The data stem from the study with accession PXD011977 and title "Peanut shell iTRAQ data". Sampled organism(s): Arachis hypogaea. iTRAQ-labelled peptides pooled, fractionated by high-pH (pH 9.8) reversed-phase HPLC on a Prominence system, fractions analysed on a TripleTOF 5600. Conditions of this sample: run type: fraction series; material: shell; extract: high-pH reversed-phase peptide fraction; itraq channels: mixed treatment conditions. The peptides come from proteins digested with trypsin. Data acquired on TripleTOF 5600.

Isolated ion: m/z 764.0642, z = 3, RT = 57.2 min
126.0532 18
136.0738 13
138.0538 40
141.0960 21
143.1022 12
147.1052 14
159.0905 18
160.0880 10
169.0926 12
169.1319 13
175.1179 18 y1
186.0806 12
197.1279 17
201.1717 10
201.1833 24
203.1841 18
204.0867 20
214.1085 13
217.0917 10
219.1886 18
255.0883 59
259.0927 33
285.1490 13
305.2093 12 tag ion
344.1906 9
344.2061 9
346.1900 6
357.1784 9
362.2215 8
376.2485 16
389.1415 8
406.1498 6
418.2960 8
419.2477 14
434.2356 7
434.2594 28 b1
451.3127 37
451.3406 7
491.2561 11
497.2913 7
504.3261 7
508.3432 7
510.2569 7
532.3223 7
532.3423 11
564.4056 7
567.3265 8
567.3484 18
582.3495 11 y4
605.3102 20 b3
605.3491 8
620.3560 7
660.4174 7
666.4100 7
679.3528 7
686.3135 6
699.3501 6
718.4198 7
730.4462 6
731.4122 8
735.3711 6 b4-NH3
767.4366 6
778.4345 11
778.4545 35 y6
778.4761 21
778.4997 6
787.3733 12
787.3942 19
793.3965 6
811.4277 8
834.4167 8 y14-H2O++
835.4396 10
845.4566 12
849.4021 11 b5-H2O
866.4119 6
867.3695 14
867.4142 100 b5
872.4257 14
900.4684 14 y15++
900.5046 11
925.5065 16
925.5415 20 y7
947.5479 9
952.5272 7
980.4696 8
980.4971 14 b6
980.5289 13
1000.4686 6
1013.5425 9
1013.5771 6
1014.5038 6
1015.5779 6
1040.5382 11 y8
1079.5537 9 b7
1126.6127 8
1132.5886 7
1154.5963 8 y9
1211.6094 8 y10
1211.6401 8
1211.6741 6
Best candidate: (itraq8)-EGNFDLVGNN(deam)FPVFFIR 0.85 or (itraq8)-EGNFDLVGN(deam)NFPVFFIR 0.15
Same sequence; the site is what is uncertain.
Chemical formula: C101[13C]7H156N25[15N]O29 | Precursor mass error: -1.3 ppm | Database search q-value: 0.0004 | Protein match: Catalase (Ahy_A08g037744, A0A445BRP0) | Protein positions: 130-146 | Precursor neutral mass: 2289.171 Da